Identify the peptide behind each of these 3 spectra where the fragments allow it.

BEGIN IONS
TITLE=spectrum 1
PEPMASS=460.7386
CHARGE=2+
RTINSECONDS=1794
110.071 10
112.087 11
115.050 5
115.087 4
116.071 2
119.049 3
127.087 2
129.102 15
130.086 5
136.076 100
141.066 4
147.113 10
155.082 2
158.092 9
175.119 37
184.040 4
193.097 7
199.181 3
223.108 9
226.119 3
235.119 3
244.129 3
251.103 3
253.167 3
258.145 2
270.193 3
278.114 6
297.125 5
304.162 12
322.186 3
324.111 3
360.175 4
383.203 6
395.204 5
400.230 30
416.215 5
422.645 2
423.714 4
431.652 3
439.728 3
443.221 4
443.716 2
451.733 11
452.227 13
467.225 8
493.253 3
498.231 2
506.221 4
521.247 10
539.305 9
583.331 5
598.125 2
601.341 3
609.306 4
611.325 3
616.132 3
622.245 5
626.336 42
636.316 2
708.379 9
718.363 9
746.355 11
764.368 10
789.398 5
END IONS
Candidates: {"GGYSRPQR": 0.80}
Matched peaks: 175.119 is y(1), 400.230 is y(3), 322.186 is y(5)^2, 115.050 is b(2), 278.114 is b(3), 521.247 is b(5), 746.355 is b(7), 158.092 is y(1)-17, 383.203 is y(3)-17, 539.305 is y(4)-17, 626.336 is y(5)-17, 789.398 is y(6)-17, 395.204 is y(6)-17^2, 423.714 is y(7)-17^2, 493.253 is a(5), 718.363 is a(7), 451.733 is parent-18^2, 452.227 is parent-17^2, 223.108 is int YS-28, 226.119 is int PQ, 251.103 is int YS, 112.087 is immonium R-17, 136.076 is immonium Y

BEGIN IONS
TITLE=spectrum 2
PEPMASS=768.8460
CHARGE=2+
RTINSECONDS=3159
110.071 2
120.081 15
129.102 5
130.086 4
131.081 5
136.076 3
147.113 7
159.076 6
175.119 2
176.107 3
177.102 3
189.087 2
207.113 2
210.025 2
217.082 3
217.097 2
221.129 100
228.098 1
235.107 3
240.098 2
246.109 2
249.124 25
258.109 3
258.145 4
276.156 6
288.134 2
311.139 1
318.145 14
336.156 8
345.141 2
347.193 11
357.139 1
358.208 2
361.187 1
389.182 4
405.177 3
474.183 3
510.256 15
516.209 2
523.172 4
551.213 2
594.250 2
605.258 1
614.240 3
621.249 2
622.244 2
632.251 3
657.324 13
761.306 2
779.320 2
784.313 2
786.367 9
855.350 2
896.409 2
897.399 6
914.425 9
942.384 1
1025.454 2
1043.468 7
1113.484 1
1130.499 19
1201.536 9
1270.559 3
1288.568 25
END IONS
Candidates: {"TFSASEQEFYAEK": 0.99}
Theoretical neutral mass: 1535.6780 Da
Matched peaks: 147.113 is y(1), 276.156 is y(2), 347.193 is y(3), 510.256 is y(4), 657.324 is y(5), 786.367 is y(6), 914.425 is y(7), 1043.468 is y(8), 1130.499 is y(9), 1201.536 is y(10), 1288.568 is y(11), 249.124 is b(2), 336.156 is b(3), 129.102 is y(1)-18, 130.086 is y(1)-17, 258.145 is y(2)-18, 896.409 is y(7)-18, 897.399 is y(7)-17, 1025.454 is y(8)-18, 1113.484 is y(9)-17, 1270.559 is y(11)-18, 318.145 is b(3)-18, 389.182 is b(4)-18, 605.258 is b(6)-18, 221.129 is a(2), 131.081 is int SA-28, 159.076 is int SA, 189.087 is int SE-28, 207.113 is int FS-28, 217.082 is int SE, 217.097 is int FS-18, 228.098 is int SAS-18, 235.107 is int FS, 240.098 is int EQ-18, 246.109 is int SAS, 258.109 is int EQ, 311.139 is int FY, 345.141 is int SEQ, 405.177 is int QEF, 474.183 is int SEQE, 120.081 is immonium F, 136.076 is immonium Y

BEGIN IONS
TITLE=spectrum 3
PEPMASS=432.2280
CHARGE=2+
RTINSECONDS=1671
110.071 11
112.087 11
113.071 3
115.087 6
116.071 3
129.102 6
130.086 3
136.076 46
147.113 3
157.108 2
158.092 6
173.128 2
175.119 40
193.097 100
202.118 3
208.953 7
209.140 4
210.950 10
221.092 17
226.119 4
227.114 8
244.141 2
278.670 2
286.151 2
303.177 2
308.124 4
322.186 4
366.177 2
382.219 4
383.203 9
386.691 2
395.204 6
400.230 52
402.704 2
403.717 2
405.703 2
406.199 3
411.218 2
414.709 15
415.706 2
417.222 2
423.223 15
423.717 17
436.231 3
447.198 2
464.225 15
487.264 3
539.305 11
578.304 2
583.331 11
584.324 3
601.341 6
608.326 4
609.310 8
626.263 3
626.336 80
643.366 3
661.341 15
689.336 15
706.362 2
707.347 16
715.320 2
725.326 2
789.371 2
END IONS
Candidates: {"GYSRPQR": 0.99}
Theoretical neutral mass: 862.4409 Da
Matched peaks: 175.119 is y(1), 303.177 is y(2), 400.230 is y(3), 278.670 is y(4)^2, 643.366 is y(5), 322.186 is y(5)^2, 403.717 is y(6)^2, 221.092 is b(2), 308.124 is b(3), 464.225 is b(4), 689.336 is b(6), 157.108 is y(1)-18, 158.092 is y(1)-17, 286.151 is y(2)-17, 382.219 is y(3)-18, 383.203 is y(3)-17, 539.305 is y(4)-17, 626.336 is y(5)-17, 395.204 is y(6)-17^2, 447.198 is b(4)-17, 193.097 is a(2), 436.231 is a(4), 661.341 is a(6), 423.223 is parent-18^2, 423.717 is parent-17^2, 226.119 is int PQ, 244.141 is int SR, 112.087 is immonium R-17, 136.076 is immonium Y

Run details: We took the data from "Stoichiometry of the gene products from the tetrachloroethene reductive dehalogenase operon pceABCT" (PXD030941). Biological source: Dehalobacter restrictus. The digest was prepared with trypsin. The fragmentation method was HCD, and the measurements were made on Orbitrap Exploris 480.